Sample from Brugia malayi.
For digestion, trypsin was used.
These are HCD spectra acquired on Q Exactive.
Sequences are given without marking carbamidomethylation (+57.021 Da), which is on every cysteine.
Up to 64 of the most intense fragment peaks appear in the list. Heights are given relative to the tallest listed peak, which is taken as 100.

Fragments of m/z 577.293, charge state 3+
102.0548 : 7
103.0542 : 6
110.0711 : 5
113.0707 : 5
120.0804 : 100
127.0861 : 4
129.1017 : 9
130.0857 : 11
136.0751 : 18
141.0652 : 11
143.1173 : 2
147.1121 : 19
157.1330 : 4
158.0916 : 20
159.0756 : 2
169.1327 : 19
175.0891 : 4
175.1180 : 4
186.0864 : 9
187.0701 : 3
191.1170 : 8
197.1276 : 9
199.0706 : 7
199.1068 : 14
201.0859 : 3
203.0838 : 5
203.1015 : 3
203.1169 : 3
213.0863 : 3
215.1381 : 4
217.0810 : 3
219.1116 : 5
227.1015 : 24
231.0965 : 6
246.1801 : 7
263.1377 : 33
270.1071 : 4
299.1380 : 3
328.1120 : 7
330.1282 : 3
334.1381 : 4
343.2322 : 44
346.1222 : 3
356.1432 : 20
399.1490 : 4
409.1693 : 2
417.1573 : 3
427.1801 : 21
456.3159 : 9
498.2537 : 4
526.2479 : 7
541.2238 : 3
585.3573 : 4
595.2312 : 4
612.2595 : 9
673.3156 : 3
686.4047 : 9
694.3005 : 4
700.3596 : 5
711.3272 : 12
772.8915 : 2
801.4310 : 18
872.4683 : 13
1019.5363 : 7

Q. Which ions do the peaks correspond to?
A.
147.1121,y1
246.1801,y2
343.2322,y3
456.3159,y4
585.3573,y5
686.4047,y6
801.4310,y7
872.4683,y8
1019.5363,y9
772.8915,y14++
186.0864,b2
541.2238,b5
612.2595,b6
711.3272,b7
129.1017,y1-H2O
130.0857,y1-NH3
595.2312,b6-NH3
694.3005,b7-NH3
158.0916,a2
159.0756,internal AD-CO
169.1327,internal PV-CO
187.0701,internal AD
191.1170,internal FA-CO
197.1276,internal PV
199.0706,internal DT-H2O
199.1068,internal PE-CO
201.0859,internal EA
203.1015,internal TE-CO
213.0863,internal TE-H2O
217.0810,internal DT
219.1116,internal FA
227.1015,internal PE
231.0965,internal TE
328.1120,internal DTE-H2O
330.1282,internal EEA
334.1381,internal FAD
346.1222,internal DTE
356.1432,internal PEE
417.1573,internal ADTE
427.1801,internal APEE
526.2479,internal PEEAV
673.3156,internal PEEAVF
102.0548,imm. E
120.0804,imm. F

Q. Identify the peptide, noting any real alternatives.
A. NAPEEAVFADTEIPVK
Reliability: confident

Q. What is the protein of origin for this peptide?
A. Bm8701 (Bm8701, A0A0H5S1Y9), residues 171 to 186.

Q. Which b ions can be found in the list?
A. b2, b5, b6 and b7.